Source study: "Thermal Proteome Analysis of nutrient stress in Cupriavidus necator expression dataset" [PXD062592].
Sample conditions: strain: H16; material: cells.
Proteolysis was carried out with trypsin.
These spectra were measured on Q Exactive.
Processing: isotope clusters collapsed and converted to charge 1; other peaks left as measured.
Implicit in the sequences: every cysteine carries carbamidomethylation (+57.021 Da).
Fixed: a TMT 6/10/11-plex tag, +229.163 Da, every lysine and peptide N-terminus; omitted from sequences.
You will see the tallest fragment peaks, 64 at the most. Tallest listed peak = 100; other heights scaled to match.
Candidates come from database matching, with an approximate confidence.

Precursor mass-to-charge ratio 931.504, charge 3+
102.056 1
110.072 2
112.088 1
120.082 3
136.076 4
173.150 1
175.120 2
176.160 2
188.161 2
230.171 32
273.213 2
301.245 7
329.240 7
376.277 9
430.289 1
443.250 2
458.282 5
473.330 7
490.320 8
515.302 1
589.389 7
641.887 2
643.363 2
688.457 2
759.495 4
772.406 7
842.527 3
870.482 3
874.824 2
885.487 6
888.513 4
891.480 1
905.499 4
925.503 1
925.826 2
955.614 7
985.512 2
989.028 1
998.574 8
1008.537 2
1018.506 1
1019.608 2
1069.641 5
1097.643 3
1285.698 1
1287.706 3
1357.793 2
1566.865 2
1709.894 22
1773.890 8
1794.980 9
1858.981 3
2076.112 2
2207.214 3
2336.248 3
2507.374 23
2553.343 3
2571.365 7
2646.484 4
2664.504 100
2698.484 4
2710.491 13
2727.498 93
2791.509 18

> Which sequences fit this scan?
VEGQELLVM(ox)REEDIM(ox)AVVNK, almost certain, 99%

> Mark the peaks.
{"y1": 376.277, "y2": 490.320, "y3": 589.389, "y4": 688.457, "y5": 759.495, "y7": 1019.608, "b1": 329.240, "b2": 458.282, "b3": 515.302, "b4": 643.363, "b5": 772.406, "b6": 885.487, "b7": 998.574, "b8": 1097.643, "b13": 1773.890, "y6-CH4SO": 842.527, "y7-CH4SO": 955.614, "b13-CH4SO": 1709.894, "a1": 301.245, "a2": 430.289, "a8": 1069.641, "prec-H2O+++": 925.503, "prec-NH3+++": 925.826, "imm E": 102.056, "imm R-NH3": 112.088, "cleaved tag": 230.171}

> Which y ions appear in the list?
y1, y2, y3, y4, y5 and y7.

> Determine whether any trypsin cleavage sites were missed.
Yes; the enzyme missed 1, after R10.

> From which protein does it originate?
Co-chaperonin GroES (groES, Q0KDR8), residues 77 to 96.

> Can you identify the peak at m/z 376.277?
The ion observed at m/z 376.277 is y1. It represents the last residue (K), charge 1+.